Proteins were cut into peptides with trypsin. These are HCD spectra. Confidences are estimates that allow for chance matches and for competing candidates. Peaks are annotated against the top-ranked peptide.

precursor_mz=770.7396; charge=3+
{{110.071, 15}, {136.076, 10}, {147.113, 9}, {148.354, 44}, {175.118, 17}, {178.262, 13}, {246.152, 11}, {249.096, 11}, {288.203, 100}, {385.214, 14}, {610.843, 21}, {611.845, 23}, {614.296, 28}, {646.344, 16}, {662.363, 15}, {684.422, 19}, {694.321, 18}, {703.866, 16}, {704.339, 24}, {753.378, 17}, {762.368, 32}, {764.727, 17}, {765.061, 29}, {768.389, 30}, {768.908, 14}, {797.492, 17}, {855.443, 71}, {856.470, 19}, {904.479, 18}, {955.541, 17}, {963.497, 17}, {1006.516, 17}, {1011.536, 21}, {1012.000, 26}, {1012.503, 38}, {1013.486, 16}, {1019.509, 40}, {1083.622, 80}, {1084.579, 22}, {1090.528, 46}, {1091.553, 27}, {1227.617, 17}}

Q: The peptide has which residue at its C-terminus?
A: That is arginine (R).

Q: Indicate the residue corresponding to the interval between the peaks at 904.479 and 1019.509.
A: The gap is 115.030, which matches aspartate (D), residue mass 115.027.

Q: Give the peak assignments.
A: y1 at 175.118, y2 at 288.203, y8 at 904.479, y9 at 1019.509, y10 at 1090.528, y11 at 1227.617, y11^2 at 614.296, y18^2 at 963.497, b3 at 385.214, b7 at 797.492, b9 at 955.541, b10 at 1083.622, b11^2 at 610.843, b13^2 at 703.866, b14^2 at 768.389, b19^2 at 1012.000, y19-NH3^2 at 1012.503, prec-H2O^3 at 764.727, prec-NH3^3 at 765.061, H immonium at 110.071

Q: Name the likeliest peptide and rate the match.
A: RIDTVVISAQHADEISTADLR
Confidence in the match: confident, 99%
Other possibilities: none

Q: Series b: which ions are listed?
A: b3, b7, b9, b10, b11, b13, b14 and b19.

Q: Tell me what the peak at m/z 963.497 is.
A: The ion at m/z 963.497 is y18^2, corresponding to the last 18 residues (TVVISAQHADEISTADLR), charge 2+.

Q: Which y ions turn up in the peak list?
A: y1, y2, y8, y9, y10, y11 and y18.

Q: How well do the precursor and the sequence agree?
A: Compared with the calculated m/z (770.7398), the error amounts to -0.2 ppm.